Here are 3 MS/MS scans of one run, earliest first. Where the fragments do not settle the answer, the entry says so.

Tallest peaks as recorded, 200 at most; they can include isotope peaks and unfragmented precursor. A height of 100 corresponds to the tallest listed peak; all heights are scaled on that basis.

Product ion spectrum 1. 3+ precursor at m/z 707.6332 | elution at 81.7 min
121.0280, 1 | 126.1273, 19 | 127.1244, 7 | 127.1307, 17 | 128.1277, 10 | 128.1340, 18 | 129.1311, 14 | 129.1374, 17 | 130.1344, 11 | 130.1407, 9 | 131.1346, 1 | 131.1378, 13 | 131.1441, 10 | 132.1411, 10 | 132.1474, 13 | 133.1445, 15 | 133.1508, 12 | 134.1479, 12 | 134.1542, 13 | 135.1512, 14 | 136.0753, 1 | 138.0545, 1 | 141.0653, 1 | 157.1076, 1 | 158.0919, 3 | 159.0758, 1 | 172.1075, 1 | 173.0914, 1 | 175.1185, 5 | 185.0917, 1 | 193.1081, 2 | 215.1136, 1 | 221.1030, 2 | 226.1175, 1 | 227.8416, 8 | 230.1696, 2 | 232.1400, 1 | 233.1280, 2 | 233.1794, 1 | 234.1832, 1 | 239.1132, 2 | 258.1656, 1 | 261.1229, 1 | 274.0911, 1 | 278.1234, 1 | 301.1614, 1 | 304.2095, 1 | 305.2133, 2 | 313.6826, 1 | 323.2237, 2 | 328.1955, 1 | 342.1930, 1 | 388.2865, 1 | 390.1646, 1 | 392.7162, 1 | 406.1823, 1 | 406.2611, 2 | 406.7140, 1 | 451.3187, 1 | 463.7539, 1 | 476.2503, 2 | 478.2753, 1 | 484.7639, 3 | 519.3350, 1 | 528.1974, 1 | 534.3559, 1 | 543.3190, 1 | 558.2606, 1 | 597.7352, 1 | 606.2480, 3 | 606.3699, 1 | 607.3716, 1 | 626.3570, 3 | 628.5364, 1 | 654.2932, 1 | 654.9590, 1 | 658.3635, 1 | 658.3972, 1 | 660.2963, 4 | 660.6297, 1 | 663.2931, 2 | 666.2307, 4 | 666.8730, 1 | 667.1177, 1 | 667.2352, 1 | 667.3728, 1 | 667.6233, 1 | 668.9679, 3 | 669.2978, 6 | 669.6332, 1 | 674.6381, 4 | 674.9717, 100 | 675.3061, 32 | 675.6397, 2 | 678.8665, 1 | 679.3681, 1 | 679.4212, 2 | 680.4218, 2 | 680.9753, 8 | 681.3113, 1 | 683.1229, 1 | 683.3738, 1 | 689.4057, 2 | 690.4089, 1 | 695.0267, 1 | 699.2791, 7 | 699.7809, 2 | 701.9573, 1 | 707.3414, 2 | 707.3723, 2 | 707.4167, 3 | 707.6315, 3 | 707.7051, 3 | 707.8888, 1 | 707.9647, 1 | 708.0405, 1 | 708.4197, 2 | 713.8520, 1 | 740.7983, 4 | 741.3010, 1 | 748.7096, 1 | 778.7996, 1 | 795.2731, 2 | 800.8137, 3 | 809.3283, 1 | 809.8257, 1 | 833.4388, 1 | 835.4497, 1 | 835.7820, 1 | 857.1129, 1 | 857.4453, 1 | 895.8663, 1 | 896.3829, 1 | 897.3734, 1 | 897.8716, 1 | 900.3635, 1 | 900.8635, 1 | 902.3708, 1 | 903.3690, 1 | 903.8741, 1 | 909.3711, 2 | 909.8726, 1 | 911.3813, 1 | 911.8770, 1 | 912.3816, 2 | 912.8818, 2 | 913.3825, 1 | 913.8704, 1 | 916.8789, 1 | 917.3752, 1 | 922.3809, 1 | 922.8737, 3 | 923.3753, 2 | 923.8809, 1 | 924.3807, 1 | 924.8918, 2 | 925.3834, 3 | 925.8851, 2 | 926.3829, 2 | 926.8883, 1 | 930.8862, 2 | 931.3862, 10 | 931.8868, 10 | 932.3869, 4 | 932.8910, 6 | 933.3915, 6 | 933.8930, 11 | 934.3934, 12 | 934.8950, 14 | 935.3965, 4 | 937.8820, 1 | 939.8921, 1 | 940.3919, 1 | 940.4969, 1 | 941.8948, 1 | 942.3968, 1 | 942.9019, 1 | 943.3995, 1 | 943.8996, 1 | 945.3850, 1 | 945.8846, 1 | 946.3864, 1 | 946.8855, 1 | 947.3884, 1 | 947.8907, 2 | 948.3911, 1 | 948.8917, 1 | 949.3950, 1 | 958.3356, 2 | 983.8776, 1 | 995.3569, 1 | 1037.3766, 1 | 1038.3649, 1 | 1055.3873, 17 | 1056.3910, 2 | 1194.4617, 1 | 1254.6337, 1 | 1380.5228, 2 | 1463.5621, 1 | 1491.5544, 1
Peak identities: 175.12 (y1 +R); 232.14 (y2 +G); 795.27 (y7); 958.34 (y8 +Y); 1055.39 (y9 +P); 528.20 (y9++); 606.25 (y10++ +R); 699.28 (y12++ +GE); 406.26 (b1 +[TMTpro]-T); 543.32 (b2 +H); 945.39 (b13++); 157.11 (y1-H2O); 158.09 (y1-NH3); 215.11 (y2-NH3); 1037.38 (y9-H2O); 1038.36 (y9-NH3); 1194.46 (y10-NH3); 597.74 (y10-NH3++); 1380.52 (y12-NH3); 740.80 (y13-H3PO4++); 809.33 (y14-H3PO4++); 626.36 (b3-H3PO4); 313.68 (b3-H3PO4++); 683.37 (b4-H3PO4); 342.19 (b4-H3PO4++); 406.71 (b5-H3PO4++); 484.76 (b6-H3PO4++); 896.38 (b13-H3PO4++); 924.89 (b14-H3PO4++); 674.97 (precursor-H3PO4+++); 701.96 (precursor-NH3+++); 707.63 (precursor+++); 136.08 (immonium Y); 305.21 (whole tag); 126.13 (reporter ion); 127.12 (reporter ion); 127.13 (reporter ion); 128.13 (reporter ion); 128.13 (reporter ion); 129.13 (reporter ion); 129.14 (reporter ion); 130.13 (reporter ion); 130.14 (reporter ion); 131.13 (reporter ion); 131.14 (reporter ion); 131.14 (reporter ion); 132.14 (reporter ion); 132.15 (reporter ion); 133.14 (reporter ion); 133.15 (reporter ion); 134.15 (reporter ion); 134.15 (reporter ion); 135.15 (reporter ion); 675.31 (precursor-H3PO4+++ isotope); 675.64 (precursor-H3PO4+++ 2nd isotope); 699.78 (y12++ isotope); 707.96 (precursor+++ isotope); 741.30 (y13-H3PO4++ isotope); 809.83 (y14-H3PO4++ isotope); 945.88 (b13++ isotope); 946.39 (b13++ 2nd isotope); 946.89 (b13++ 3rd isotope); 1056.39 (y9 isotope)
Proposed peptide: [TMTpro]-THT[Phospho]GERPYAC[Carbamidomethyl]GDC[Carbamidomethyl]GR
How sure: probable
Other possibilities: nothing close

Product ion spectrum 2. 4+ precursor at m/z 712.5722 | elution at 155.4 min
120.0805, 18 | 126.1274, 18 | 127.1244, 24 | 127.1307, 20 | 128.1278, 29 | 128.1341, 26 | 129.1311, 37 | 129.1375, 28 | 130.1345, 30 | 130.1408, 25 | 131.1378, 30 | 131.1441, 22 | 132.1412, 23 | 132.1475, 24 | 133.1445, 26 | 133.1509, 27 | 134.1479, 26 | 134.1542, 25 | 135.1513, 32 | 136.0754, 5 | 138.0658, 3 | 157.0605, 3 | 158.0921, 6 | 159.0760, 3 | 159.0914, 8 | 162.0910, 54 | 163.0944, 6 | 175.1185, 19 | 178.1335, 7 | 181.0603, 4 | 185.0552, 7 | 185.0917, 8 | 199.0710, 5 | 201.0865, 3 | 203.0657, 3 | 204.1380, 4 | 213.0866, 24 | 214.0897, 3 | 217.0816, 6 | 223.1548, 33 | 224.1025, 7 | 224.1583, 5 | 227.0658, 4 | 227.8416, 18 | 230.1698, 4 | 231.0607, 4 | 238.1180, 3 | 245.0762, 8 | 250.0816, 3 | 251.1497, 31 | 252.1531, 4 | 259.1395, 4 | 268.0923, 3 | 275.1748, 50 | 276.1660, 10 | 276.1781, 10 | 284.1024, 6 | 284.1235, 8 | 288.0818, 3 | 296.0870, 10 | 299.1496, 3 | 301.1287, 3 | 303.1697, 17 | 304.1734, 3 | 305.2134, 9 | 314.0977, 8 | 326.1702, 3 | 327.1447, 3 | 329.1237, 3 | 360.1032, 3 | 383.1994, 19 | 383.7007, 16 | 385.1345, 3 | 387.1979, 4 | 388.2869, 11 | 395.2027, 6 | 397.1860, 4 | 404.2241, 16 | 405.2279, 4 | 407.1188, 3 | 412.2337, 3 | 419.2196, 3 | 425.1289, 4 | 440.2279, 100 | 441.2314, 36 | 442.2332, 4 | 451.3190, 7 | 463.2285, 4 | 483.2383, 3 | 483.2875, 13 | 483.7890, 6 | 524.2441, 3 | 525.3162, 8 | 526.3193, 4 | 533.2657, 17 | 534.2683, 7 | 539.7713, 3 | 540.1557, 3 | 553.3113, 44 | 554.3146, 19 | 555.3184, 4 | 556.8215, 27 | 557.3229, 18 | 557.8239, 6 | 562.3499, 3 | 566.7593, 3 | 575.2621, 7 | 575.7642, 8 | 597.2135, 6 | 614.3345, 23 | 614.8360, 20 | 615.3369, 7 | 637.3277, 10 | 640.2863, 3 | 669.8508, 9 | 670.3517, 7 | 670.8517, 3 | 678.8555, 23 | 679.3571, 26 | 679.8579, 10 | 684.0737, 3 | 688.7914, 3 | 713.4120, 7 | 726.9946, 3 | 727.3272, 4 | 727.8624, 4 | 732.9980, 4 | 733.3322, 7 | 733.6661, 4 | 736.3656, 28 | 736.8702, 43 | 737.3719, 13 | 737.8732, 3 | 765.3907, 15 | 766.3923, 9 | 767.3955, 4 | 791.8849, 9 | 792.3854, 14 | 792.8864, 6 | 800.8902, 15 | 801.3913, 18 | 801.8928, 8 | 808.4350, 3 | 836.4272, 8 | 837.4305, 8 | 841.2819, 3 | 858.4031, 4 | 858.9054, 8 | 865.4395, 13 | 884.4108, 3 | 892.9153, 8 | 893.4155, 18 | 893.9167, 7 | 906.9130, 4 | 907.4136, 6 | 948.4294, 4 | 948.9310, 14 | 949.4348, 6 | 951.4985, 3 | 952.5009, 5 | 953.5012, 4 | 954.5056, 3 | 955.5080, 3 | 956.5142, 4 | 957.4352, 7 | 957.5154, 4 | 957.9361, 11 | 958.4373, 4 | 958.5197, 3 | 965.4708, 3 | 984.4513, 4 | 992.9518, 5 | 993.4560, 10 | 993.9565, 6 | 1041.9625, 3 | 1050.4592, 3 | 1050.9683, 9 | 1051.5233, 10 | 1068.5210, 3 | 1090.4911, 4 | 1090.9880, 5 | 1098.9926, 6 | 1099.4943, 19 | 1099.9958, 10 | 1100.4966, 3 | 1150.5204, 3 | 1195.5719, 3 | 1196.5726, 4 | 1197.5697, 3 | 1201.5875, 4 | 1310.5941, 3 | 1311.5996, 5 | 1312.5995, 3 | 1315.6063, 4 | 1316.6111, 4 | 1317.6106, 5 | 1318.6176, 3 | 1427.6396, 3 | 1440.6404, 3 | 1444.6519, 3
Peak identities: -
Proposed peptide: unknown

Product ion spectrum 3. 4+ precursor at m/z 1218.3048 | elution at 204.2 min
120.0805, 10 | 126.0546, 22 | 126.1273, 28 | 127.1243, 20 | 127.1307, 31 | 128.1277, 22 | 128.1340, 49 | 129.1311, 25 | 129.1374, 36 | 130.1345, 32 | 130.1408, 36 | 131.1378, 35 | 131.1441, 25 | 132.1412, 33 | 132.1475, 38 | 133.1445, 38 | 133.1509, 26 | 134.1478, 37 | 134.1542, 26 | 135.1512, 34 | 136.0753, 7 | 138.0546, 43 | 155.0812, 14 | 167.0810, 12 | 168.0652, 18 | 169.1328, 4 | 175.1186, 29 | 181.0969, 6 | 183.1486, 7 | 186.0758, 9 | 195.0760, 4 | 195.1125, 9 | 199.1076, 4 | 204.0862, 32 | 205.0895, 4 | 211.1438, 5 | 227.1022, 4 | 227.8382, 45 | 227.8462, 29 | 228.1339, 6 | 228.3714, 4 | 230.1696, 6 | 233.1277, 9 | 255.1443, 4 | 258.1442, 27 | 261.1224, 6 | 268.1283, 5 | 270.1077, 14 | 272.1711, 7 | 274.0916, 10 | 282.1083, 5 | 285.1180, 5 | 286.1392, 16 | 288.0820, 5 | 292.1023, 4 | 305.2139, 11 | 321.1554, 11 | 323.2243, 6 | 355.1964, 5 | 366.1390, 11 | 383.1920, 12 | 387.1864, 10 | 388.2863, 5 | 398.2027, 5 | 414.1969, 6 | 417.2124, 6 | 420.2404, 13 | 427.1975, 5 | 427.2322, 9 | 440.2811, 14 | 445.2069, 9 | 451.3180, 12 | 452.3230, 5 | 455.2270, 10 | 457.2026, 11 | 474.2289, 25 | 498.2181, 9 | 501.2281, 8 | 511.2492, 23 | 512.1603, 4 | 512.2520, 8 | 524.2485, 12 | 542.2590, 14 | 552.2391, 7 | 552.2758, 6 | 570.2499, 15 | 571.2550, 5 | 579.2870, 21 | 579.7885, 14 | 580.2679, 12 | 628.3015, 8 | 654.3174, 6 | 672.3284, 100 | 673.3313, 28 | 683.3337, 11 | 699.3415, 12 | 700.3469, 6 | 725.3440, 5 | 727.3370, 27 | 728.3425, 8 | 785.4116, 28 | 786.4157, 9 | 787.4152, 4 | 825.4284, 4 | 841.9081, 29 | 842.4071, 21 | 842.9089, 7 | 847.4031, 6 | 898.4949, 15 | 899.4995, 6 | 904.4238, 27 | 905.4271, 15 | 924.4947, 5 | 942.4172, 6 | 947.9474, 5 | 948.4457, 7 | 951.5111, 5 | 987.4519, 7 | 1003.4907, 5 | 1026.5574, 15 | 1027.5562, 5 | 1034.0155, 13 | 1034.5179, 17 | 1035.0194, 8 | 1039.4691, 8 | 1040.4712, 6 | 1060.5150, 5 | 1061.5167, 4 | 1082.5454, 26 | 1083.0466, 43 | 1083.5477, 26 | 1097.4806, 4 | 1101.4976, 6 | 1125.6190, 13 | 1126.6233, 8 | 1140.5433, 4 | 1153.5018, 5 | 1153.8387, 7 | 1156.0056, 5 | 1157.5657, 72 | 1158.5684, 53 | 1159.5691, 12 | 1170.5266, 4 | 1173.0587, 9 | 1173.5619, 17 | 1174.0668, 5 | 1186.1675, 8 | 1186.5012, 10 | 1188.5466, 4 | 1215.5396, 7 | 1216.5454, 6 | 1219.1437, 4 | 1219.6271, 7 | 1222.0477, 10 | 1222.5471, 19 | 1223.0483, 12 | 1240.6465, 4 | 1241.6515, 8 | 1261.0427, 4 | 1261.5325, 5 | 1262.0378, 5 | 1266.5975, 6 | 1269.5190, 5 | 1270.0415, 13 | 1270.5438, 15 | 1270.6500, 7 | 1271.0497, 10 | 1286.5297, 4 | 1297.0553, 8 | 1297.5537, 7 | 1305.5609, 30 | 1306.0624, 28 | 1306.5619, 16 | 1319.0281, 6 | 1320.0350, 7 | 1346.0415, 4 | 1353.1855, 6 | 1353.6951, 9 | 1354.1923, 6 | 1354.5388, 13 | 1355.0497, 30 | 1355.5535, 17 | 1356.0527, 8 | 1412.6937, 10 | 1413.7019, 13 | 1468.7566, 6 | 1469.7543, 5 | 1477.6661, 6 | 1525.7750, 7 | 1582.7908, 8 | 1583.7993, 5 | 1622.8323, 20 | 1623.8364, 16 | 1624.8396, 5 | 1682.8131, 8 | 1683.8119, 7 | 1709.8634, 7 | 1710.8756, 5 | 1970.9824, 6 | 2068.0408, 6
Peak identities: -
Proposed peptide: unassigned

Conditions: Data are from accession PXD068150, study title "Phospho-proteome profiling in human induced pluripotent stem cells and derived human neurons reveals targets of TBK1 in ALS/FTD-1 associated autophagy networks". The sample material stems from Homo sapiens. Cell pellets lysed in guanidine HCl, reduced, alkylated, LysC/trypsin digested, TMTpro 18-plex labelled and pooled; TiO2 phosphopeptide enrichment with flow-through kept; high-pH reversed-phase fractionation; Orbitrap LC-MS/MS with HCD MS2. Sample conditions: method: TMTpro 18-plex, Orbitrap HCD MS2. The proteins had been digested by trypsin. The experiment used HCD for fragmentation.